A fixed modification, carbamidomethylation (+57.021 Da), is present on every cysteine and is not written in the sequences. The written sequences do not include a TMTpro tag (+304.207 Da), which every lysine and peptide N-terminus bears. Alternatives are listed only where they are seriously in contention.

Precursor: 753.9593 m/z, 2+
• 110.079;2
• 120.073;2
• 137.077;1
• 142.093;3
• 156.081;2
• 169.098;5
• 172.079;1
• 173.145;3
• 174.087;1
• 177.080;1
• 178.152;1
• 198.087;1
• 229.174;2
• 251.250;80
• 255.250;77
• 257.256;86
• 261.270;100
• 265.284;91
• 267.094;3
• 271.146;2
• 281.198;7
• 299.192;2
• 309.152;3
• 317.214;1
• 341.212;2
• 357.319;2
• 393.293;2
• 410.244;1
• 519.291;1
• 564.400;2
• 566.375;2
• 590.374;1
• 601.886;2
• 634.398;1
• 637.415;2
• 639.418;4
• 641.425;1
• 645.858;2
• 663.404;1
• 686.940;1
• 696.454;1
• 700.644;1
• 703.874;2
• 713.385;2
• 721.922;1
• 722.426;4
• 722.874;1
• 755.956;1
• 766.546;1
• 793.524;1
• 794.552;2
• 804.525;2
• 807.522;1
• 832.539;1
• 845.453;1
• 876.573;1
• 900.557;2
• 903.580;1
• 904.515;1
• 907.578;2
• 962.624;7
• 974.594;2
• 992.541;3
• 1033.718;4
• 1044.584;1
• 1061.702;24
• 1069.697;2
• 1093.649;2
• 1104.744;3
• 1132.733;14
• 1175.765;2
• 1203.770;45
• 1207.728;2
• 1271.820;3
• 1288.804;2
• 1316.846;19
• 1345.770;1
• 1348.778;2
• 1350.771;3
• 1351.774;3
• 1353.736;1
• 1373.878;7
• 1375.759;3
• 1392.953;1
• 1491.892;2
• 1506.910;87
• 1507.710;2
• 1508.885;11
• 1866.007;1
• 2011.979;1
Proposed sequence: GKPAVAALGD
Confidence: moderate
Next best: n/a
Neutral mass: 1505.904 Da
Annotation: 713.385: y8; 766.546: a2; 794.552: b2; 962.624: b4; 1061.702: b5; 1104.744: a6; 1132.733: b6; 1203.770: b7; 1316.846: b8; 1373.878: b9; 1506.910: prec

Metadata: The sample derives from Cricetulus griseus. Sample details: run type: fraction series; strain: CHO-K1 GS; material: cells; extract: tryptic peptides, high pH reversed-phase fraction; fraction: fraction 3. Digest: trypsin. The peptides were measured on timsTOF Pro.